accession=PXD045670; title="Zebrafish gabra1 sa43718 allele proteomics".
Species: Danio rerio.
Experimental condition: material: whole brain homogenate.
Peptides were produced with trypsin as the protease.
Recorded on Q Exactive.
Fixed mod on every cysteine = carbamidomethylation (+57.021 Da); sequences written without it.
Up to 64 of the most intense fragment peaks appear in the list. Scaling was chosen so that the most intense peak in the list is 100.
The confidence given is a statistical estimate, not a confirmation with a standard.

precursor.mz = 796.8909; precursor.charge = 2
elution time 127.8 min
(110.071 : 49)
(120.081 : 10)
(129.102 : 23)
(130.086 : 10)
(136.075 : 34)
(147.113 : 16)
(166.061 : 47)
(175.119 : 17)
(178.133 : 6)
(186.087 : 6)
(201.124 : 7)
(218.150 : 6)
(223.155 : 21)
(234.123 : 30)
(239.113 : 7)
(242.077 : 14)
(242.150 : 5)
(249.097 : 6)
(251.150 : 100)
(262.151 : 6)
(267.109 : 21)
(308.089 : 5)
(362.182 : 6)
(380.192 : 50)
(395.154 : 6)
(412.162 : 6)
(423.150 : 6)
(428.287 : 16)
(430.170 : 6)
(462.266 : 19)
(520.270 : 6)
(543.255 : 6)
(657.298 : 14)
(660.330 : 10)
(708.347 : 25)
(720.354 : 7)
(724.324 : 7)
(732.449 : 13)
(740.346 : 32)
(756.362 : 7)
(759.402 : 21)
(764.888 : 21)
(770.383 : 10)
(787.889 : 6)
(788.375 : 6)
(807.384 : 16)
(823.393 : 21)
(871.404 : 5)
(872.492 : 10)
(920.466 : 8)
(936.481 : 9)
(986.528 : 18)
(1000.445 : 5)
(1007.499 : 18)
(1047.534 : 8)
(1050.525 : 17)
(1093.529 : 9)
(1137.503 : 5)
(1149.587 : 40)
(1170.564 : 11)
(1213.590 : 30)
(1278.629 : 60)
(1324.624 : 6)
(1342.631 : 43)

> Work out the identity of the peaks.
{"y(1)": 175.119, "y(2)": 262.151, "y(4)": 462.266, "y(6)": 724.324, "y(7)": 823.393, "y(8)": 936.481, "y(9)": 1050.525, "y(10)": 1213.590, "y(11)": 1342.631, "y(12)++": 740.346, "b(2)": 251.150, "b(3)": 380.192, "b(4)": 543.255, "b(5)": 657.298, "b(6)": 770.383, "y(6)-CH4SO": 660.330, "y(7)-CH4SO": 759.402, "y(9)-CH4SO": 986.528, "y(10)-CH4SO": 1149.587, "y(11)-CH4SO": 1278.629, "y(11)-H2O": 1324.624, "y(12)-CH4SO++": 708.347, "b(3)-H2O": 362.182, "a(2)": 223.155, "prec-CH4SO++": 764.888, "prec-H2O++": 787.889, "prec-NH3++": 788.375, "internal TV": 201.124, "internal HE-CO": 239.113, "internal HE-H2O": 249.097, "internal HE": 267.109, "internal HEY-H2O": 412.162, "internal HEY": 430.170, "Imm-H": 110.071, "Imm-Y": 136.075}

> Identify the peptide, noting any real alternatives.
  IHEYNIVM[Oxidation]DTVSR (99%)

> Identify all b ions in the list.
b2, b3, b4, b5 and b6.

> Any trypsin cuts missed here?
No site was missed.

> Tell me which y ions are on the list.
y1, y2, y4, y6, y7, y8, y9, y10, y11 and y12.